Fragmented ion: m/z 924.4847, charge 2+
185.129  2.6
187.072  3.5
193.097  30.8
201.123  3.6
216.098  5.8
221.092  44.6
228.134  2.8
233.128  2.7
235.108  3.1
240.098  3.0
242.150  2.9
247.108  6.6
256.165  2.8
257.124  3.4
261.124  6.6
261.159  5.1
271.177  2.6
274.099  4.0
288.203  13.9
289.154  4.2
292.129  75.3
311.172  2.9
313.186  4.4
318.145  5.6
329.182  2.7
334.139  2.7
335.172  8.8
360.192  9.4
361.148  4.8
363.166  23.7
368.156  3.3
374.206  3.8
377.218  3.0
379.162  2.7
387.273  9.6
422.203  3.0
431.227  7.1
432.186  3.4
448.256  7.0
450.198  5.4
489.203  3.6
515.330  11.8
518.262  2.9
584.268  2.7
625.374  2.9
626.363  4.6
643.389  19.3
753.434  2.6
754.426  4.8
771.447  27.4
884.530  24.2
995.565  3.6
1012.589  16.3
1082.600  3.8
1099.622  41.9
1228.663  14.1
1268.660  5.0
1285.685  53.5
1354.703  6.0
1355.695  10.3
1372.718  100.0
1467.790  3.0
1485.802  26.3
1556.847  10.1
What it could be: {"GYAALSGESQLQQQVLR": 0.99}
PTMs: none
Formula: C79H130N24O27
Monoisotopic mass: 1846.9537 Da
Matched intensity: 85%
Cleavages seen: 14 of 16
Precursor neutral mass: 1846.955 Da
Explained peaks: y2 (288.203); y3 (387.273); y4 (515.330); y5 (643.389); y6 (771.447); y7 (884.530); y8 (1012.589); y9 (1099.622); y10 (1228.663); y11 (1285.685); y12 (1372.718); y13 (1485.802); y14 (1556.847); b2 (221.092); b3 (292.129); b4 (363.166); y2-NH3 (271.177); y5-NH3 (626.363); y6-NH3 (754.426); y8-NH3 (995.565); y9-NH3 (1082.600); y11-NH3 (1268.660); y12-H2O (1354.703); y12-NH3 (1355.695); y13-H2O (1467.790); a2 (193.097); a4 (335.172); internal AL (185.129); internal GE (187.072); internal LS (201.123); internal SQ (216.098); internal QV (228.134); internal YA (235.108); internal QL (242.150); internal AAL (256.165); internal QQ (257.124); internal SQL-H2O (311.172); internal SQL (329.182)

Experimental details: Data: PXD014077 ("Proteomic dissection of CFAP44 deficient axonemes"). Species: Leishmania mexicana MHOM/GT/2001/U1103. The protein sample was treated with trypsin for digestion. Instrument: Q Exactive, HCD.